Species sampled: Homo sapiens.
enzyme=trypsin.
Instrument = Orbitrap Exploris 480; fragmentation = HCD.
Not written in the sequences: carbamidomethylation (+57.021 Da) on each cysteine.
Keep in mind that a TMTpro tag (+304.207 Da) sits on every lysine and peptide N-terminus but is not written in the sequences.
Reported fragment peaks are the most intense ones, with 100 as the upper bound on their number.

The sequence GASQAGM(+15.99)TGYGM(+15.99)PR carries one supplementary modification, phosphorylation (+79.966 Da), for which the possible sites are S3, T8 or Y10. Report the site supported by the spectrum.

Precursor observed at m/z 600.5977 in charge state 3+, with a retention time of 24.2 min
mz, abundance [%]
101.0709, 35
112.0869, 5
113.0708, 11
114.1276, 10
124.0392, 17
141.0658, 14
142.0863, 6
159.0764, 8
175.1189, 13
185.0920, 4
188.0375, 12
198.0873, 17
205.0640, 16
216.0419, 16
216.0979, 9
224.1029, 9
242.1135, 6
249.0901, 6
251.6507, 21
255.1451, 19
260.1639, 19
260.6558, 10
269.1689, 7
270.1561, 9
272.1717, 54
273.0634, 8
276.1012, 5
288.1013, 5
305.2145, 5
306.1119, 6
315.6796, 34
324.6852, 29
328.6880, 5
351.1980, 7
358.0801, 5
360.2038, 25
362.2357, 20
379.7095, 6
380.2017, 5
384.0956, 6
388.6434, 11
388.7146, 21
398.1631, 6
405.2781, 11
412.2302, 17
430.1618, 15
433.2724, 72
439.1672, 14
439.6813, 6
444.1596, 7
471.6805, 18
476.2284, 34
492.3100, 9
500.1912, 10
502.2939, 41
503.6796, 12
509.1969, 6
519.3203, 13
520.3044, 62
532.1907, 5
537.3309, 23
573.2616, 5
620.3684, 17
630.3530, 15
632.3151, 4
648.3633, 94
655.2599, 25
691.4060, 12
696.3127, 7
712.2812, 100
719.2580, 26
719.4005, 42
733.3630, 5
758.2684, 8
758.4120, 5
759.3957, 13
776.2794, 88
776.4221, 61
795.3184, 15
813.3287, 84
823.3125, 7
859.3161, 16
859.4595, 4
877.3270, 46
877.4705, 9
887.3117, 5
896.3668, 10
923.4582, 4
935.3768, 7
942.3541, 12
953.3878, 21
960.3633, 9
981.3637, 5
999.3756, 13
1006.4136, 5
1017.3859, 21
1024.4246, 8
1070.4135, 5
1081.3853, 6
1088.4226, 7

Agreement with y6 2+ at 388.6434, y5 at 719.2580 and y6 at 776.2794 is found for Y10 but not for T8. Compatible with b3 at 520.3044, b4 at 648.3633 and y6 at 776.2794: Y10. Not compatible: S3. The modification is on Y10: GASQAGM(+15.99)TGY(+79.97)GM(+15.99)PR.

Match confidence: 0.99
Identified fragments:
- imm. Q, 101.0709
- imm. R-NH3, 112.0869
- internal AS-H2O, 141.0658
- internal AS, 159.0764
- y1, 175.1189
- internal SQ-H2O, 198.0873
- internal GM(+15.99), 205.0640
- imm. Y(ph), 216.0419
- internal SQ, 216.0979
- internal M(+15.99)T, 249.0901
- y2-NH3, 255.1451
- y2, 272.1717
- internal AGM(+15.99), 276.1012
- internal GM(+15.99)T-H2O, 288.1013
- intact tag, 305.2145
- internal GM(+15.99)T, 306.1119
- internal GY(+79.97)G, 358.0801
- b1, 362.2357
- y6 2+, 388.6434
- a2, 405.2781
- y4-CH4SO, 412.2302
- y7-H2O 2+, 430.1618
- b2, 433.2724
- y7 2+, 439.1672
- y4, 476.2284
- a3, 492.3100
- b3-H2O, 502.2939
- y8-H2O 2+, 503.6796
- b3, 520.3044
- y9-H2O 2+, 532.1907
- a4, 620.3684
- b4-H2O, 630.3530
- b4, 648.3633
- y5-CH4SO, 655.2599
- a5, 691.4060
- y6-CH4SO, 712.2812
- y5, 719.2580
- b5, 719.4005
- b6-H2O, 758.4120
- b6-NH3, 759.3957
- y6, 776.2794
- b6, 776.4221
- y7-CH4SO, 813.3287
- y7-H2O, 859.3161
- b7-CH4SO, 859.4595
- y7, 877.3270
- b7, 923.4582
- y8-CH4SO, 960.3633
- y9-CH4SO, 1017.3859
- y9, 1081.3853
- y10-CH4SO, 1088.4226